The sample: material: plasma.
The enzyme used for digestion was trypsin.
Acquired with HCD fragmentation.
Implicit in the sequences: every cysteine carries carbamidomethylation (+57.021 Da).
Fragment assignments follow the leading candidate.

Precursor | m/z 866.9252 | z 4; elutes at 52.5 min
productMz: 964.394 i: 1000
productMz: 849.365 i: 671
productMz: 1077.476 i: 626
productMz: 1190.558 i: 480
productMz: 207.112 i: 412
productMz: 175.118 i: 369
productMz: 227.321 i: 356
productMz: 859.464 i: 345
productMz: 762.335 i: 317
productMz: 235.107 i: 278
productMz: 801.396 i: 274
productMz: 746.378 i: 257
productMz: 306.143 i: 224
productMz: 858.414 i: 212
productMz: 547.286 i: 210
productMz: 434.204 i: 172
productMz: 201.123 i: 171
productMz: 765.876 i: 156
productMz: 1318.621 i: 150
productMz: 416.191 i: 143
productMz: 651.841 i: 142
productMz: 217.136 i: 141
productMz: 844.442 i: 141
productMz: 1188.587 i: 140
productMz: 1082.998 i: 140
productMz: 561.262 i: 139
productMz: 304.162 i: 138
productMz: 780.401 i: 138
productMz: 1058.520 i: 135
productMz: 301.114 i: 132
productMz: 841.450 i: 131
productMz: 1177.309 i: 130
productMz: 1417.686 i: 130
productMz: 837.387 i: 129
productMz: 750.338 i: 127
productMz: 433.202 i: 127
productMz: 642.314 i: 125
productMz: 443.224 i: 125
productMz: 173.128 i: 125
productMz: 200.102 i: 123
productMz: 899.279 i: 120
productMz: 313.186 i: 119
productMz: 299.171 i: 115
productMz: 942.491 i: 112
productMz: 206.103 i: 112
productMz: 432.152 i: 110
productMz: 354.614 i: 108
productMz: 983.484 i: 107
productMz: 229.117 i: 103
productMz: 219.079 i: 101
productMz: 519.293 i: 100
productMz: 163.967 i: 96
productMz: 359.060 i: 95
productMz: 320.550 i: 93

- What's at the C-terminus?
  R, arginine.

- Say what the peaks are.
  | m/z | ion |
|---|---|
| 175.118 | y(1) |
| 304.162 | y(2) |
| 433.202 | y(3) |
| 561.262 | y(4) |
| 762.335 | y(6) |
| 849.365 | y(7) |
| 964.394 | y(8) |
| 1077.476 | y(9) |
| 1190.558 | y(10) |
| 1318.621 | y(11) |
| 1417.686 | y(12) |
| 235.107 | b(2) |
| 306.143 | b(3) |
| 434.204 | b(5) |
| 547.286 | b(6) |
| 746.378 | b(8) |
| 859.464 | b(9) |
| 1188.587 | b(13) |
| 858.414 | y(15)-NH3^2+ |
| 416.191 | b(5)-H2O |
| 841.450 | b(9)-H2O |
| 207.112 | a(2) |
| 519.293 | a(6) |
| 200.102 | internal QA |
| 201.123 | internal LD-CO |
| 229.117 | internal LD |
| 299.171 | internal GIQ |
| 301.114 | internal NDA |
| 313.186 | internal IQA |
| 432.152 | internal NDAM |
| 443.224 | internal TNIN |

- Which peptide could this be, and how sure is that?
  SFAAGIQALGGTNINDAMLMAVQLLDSSNQEER, 99%

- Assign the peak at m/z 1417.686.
  At m/z 1417.686: y(12), corresponding to the last 12 residues (VQLLDSSNQEER), charge 1+.

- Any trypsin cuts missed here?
  Count: 0.

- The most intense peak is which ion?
  m/z 964.394 is labelled y(8), which refers to the last 8 residues (DSSNQEER), charge 1+.